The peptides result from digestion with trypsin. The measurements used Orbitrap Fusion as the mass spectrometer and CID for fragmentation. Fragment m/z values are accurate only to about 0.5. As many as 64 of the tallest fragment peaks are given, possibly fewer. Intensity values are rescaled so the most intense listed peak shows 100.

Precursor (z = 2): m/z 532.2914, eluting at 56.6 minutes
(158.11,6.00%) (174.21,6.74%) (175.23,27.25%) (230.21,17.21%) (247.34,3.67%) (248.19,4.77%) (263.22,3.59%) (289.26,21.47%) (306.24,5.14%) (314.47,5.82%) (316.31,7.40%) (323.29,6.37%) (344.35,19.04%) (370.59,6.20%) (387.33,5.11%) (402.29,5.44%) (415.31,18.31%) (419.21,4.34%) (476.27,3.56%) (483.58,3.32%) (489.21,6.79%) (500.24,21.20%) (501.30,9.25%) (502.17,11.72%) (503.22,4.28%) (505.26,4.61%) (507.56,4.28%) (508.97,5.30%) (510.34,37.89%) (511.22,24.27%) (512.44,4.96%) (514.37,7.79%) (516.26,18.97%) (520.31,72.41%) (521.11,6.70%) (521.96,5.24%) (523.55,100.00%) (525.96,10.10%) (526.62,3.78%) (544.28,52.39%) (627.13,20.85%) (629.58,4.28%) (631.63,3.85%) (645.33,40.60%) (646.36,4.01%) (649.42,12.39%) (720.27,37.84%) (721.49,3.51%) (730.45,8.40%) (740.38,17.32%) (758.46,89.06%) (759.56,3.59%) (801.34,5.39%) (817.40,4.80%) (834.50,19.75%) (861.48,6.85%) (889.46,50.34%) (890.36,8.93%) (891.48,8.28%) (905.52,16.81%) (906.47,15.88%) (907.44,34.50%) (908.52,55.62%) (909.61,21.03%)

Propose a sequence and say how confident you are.
#1 (tmt)-NAETLMR | 99%

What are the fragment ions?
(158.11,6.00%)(y_1-NH3) (174.21,6.74%)(unknown) (175.23,27.25%)(y_1) (230.21,17.21%)(unknown) (247.34,3.67%)(unknown) (248.19,4.77%)(unknown) (263.22,3.59%)(unknown) (289.26,21.47%)(y_2-NH3) (306.24,5.14%)(y_2) (314.47,5.82%)(unknown) (316.31,7.40%)(unknown) (323.29,6.37%)(unknown) (344.35,19.04%)(b_1) (370.59,6.20%)(unknown) (387.33,5.11%)(a_2) (402.29,5.44%)(y_3-NH3) (415.31,18.31%)(b_2) (419.21,4.34%)(y_3) (476.27,3.56%)(unknown) (483.58,3.32%)(unknown) (489.21,6.79%)(unknown) (500.24,21.20%)(unknown) (501.30,9.25%)(unknown) (502.17,11.72%)(unknown) (503.22,4.28%)(unknown) (505.26,4.61%)(unknown) (507.56,4.28%)(unknown) (508.97,5.30%)(unknown) (510.34,37.89%)(unknown) (511.22,24.27%)(unknown) (512.44,4.96%)(unknown) (514.37,7.79%)(unknown) (516.26,18.97%)(a_3) (520.31,72.41%)(y_4) (521.11,6.70%)(unknown) (521.96,5.24%)(unknown) (523.55,100.00%)(parent-H2O++) (525.96,10.10%)(unknown) (526.62,3.78%)(unknown) (544.28,52.39%)(b_3) (627.13,20.85%)(unknown) (629.58,4.28%)(unknown) (631.63,3.85%)(unknown) (645.33,40.60%)(b_4) (646.36,4.01%)(b_4 isotope) (649.42,12.39%)(y_5) (720.27,37.84%)(y_6) (721.49,3.51%)(unknown) (730.45,8.40%)(a_5) (740.38,17.32%)(b_5-H2O) (758.46,89.06%)(b_5) (759.56,3.59%)(b_5 isotope) (801.34,5.39%)(unknown) (817.40,4.80%)(unknown) (834.50,19.75%)(unknown) (861.48,6.85%)(a_6) (889.46,50.34%)(b_6) (890.36,8.93%)(b_6 isotope) (891.48,8.28%)(unknown) (905.52,16.81%)(unknown) (906.47,15.88%)(unknown) (907.44,34.50%)(unknown) (908.52,55.62%)(unknown) (909.61,21.03%)(unknown)

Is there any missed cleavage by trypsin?
Missed sites: 0.

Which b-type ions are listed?
b1, b2, b3, b4, b5 and b6.

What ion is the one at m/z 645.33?
The peak at m/z 645.33 is b_4: the first 4 residues (NAET), charge 1+.

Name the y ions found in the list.
y1, y2, y3, y4, y5 and y6.